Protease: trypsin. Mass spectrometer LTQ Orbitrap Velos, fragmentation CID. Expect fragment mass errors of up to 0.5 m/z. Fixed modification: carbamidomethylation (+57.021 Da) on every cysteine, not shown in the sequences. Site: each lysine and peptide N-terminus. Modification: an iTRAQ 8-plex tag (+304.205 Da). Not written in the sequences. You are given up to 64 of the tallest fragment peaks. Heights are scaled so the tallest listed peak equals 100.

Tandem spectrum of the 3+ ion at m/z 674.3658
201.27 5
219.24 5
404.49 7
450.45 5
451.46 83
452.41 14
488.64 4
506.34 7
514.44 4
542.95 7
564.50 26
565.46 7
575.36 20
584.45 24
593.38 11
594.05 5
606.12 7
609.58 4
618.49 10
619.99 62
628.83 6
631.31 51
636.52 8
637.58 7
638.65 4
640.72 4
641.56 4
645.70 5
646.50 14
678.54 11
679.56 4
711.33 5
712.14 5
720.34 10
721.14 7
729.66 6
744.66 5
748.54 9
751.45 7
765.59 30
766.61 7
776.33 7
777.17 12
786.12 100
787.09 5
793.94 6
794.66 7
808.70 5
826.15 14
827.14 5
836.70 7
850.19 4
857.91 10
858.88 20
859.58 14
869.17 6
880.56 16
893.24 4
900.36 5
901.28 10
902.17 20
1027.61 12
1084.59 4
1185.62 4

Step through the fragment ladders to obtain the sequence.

The precursor's neutral mass is 2020.076 Da, given m/z 674.3658 and charge 3+.

Here is the y series, read from the C-terminus and starting from water plus a proton (19.018):
y1 451.46: +432.44 = K(+304.21)
y2 564.50: +113.04 = L/I
y3 678.54: +114.04 = N
y4 765.59: +87.05 = S
y5 836.70: +71.11 = A
Subtracting the last y ion from MH+: 1184.38 = a gap that this step does not resolve

Take a proton (1.007) as the start and read the b series from the N-terminus:
b ion 636.52: +635.51 = a gap that this step does not resolve
b ion 751.45: +114.93 = D
b ion 880.56: +129.11 = E
b ion 1027.61: +147.05 = F
b ion 1084.59: +56.98 = G
b ion 1185.62: +101.03 = T

That gives [635.51]DEFGTASNLK; these steps do not settle the rest. Mass does not tell L from I, so L stands for either.

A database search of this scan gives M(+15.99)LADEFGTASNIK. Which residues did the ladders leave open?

(+304.21)-M(+15.99)LA accounts for the 635.51 gap (calc. 635.362).
Total: 2020.076 Da calculated, 2020.076 Da from the precursor.

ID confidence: 0.99
Peak identities: y1 at 451.46; b9-18^2 at 619.99; y4 at 765.59; y2 at 564.50; b8-18^2 at 584.45; b5 at 880.56; b12-18^2 or y12-17^2 at 777.17; b6 at 1027.61; y3 at 678.54; b8^2 at 593.38; b3-18 at 618.49; y4-17 at 748.54; b3 at 636.52; y4 M+1 at 766.61; b7^2 at 542.95; b4 at 751.45; y5 at 836.70; b7 at 1084.59; b8 at 1185.62; b6^2 at 514.44; y3 M+1 at 679.56